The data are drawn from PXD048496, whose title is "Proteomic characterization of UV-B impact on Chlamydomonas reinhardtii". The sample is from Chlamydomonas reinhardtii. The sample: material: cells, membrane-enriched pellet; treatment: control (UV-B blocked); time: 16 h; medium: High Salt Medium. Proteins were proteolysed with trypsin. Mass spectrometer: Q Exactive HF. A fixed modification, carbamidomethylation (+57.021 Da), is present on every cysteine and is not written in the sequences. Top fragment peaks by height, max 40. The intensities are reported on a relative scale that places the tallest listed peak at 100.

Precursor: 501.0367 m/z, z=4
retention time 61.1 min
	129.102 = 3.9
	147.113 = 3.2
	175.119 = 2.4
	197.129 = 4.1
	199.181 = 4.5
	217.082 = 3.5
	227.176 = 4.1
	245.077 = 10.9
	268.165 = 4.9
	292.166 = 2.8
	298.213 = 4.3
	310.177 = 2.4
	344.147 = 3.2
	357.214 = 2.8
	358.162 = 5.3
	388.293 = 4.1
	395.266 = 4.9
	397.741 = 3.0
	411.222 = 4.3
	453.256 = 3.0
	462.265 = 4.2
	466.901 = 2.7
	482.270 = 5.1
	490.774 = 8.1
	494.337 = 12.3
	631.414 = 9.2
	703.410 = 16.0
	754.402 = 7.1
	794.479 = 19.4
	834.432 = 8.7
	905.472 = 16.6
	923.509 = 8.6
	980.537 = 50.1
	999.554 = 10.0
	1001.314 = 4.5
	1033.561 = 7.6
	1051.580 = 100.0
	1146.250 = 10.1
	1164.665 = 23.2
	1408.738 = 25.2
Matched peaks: 147.113: y1 +K, 388.293: y3 +KL, 631.414: y5 +KD, 794.479: y6 +Y, 397.741: y6²⁺, 462.265: y7²⁺ +E, 980.537: y8 +G, 490.774: y8²⁺, 1051.580: y9 +A, 1164.665: y10 +I, 1408.738: y12 +DE, 754.402: y13²⁺ +V, 227.176: b2 +II, 298.213: b3 +A, 395.266: b4 +P, 494.337: b5 +V, 129.102: y1-H2O, 453.256: y7-H2O²⁺, 1033.561: y9-H2O, 199.181: a2, 197.129: internal-PV, 217.082: internal-DE-CO, 245.077: internal-DE, 268.165: internal-APV, 292.166: internal-YK, 344.147: internal-VDE, 357.214: internal-DKL, 358.162: internal-DEI, 411.222: internal-PVVD
Peptide matches:
#1 IIAPVVDEIAGEYKDKLK - 99%
Modifications: none
Molecular formula: C92H153N21O28
Mass error: -0.8 ppm
Bonds covered: 13 of 17
Source protein: Thioredoxin M-type, chloroplastic (TRXM, P23400)
Residues: 69-86
Organism: Chlamydomonas reinhardtii
Measured neutral mass: 2000.118 Da
Stretches of unproven order: D7-E8, K14-D15, K16-L17